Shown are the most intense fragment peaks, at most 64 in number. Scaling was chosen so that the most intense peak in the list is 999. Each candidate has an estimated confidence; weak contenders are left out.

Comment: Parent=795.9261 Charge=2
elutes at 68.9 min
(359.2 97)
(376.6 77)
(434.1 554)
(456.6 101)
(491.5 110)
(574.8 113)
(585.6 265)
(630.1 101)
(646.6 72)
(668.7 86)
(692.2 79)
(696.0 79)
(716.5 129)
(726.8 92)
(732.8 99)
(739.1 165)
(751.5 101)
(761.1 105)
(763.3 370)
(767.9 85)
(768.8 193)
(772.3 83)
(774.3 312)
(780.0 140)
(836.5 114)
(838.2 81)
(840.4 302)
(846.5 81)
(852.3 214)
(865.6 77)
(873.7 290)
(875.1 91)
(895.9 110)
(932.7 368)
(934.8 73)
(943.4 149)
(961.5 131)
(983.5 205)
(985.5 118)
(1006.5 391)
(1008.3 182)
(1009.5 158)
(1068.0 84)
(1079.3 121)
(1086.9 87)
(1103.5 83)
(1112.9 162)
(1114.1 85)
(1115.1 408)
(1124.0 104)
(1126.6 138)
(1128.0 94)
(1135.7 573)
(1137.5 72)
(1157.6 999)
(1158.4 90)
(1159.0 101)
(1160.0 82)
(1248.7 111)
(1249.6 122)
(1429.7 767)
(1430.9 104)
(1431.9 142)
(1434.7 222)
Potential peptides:
- (tmtpro)-EPVFNDELPAR (0.90)
Theoretical neutral mass: 1589.8374 Da
Matched intensity: 26%
Bond coverage: 5 of 10
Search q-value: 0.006
Species: Mus musculus
Neutral mass: 1589.838 Da
Peak assignments:
ion	m/z
y5	585.6
y8 +FND	961.5
y10 +PV	1157.6
b1 +(tmtpro)-E	434.1
b6	1006.5
b7 +E	1135.7
b8 +L	1248.7

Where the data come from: organism=Mus musculus. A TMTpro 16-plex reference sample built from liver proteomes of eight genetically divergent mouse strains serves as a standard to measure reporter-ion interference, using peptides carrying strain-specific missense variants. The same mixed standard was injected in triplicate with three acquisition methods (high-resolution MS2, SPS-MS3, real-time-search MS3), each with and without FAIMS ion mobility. Sample details: material: liver; mixed channels: liver from 8 mouse strains (129S1/SvImJ, A/J, C57BL/6J, CAST/EiJ, NOD/ShiLtJ, NZO/HlLtJ, PWK/PhJ, WSB/EiJ). For digestion, trypsin was used. Fragment spectra were generated by CID and measured on Orbitrap Eclipse. Low-resolution MS/MS; allow 0.5 m/z on fragment masses.